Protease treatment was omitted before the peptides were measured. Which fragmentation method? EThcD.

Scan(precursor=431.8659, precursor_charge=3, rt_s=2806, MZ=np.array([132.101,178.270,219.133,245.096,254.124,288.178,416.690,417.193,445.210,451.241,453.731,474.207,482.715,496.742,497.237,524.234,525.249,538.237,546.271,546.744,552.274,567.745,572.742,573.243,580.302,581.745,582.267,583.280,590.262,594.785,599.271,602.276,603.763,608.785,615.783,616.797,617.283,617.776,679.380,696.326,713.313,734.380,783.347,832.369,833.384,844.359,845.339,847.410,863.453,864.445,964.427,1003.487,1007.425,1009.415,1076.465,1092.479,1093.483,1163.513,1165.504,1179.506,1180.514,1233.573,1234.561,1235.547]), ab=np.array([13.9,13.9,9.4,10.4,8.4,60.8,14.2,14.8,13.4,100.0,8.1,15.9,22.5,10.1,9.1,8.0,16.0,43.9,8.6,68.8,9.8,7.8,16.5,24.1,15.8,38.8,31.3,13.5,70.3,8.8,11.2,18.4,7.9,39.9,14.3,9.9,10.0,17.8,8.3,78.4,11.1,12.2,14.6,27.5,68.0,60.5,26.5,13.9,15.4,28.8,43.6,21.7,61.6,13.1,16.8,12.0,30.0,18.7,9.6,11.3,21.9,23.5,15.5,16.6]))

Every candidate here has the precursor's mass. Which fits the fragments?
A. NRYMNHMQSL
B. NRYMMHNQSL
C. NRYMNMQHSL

Answer: A
For the b, y, c and z ions, the match counts are 22 for A, 19 for B and 17 for C.

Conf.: secure, 99%
What each peak is:
451.24 → c3
696.33 → c5
590.26 → y9(2+)
546.74 → c8(2+)
833.38 → c6
1007.43 → z8
288.18 → c2
844.36 → z7
538.24 → b8(2+)
964.43 → c7
581.75 → b9(2+)
582.27 → z9(2+)
832.37 → c6-1
573.24 → b9-17(2+)
482.72 → c7(2+)
1163.51 → z9
572.74 → b9-18(2+)
474.21 → b7(2+)
417.19 → c6(2+)
132.10 → y1
1092.48 → c8
1179.51 → c9
599.27 → z5
713.31 → z6
219.13 → y2
254.12 → b2-17